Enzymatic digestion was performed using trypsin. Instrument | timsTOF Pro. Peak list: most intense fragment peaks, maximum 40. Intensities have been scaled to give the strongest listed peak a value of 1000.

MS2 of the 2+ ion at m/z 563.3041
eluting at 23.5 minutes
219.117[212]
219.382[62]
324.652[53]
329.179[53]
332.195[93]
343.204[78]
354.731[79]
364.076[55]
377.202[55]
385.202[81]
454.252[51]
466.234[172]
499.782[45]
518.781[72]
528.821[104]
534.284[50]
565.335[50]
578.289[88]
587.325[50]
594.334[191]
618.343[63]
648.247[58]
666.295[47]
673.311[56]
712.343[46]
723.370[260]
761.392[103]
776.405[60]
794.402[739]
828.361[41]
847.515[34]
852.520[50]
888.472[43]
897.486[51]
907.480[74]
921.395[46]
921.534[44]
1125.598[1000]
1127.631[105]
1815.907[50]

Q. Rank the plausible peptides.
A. AFIAEKGFDK [99%]

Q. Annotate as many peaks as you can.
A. 219.117 = b2; 332.195 = b3; 454.252 = y8^2+; 466.234 = y4; 518.781 = y9-H2O^2+; 594.334 = y5; 723.370 = y6; 776.405 = y7-H2O; 794.402 = y7; 907.480 = y8; 1125.598 = prec